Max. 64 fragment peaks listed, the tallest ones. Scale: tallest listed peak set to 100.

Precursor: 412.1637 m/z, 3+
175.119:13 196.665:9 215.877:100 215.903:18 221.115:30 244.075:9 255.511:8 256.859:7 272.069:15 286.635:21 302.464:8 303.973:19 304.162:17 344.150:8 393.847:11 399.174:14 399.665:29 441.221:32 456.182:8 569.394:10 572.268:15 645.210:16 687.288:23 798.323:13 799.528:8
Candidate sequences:
- QC[Carbamidomethyl]MQDMHER	99%
Elemental formula: C46H75N17O17S3
Explained intensity: 53%
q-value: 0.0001
Source protein: Phosducin (pdca, F8W512)
Location: 87-95
Precursor neutral mass: 1233.469 Da
Stretches of unproven order: Q1-Q4
Matched peaks: 175.12 -> y1, 221.12 -> y3(2+), 272.07 -> b2-NH3, 286.64 -> y4(2+), 304.16 -> y2, 344.15 -> y5(2+), 399.17 -> y6-H2O(2+), 399.67 -> y6-NH3(2+), 441.22 -> y3, 572.27 -> y4, 645.21 -> b5-H2O, 687.29 -> y5, 798.32 -> y6-NH3

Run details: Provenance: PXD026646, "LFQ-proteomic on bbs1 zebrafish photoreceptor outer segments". The origin of the sample is Danio rerio. The protease here was trypsin. The spectra come from Q Exactive HF, and fragmentation was by HCD.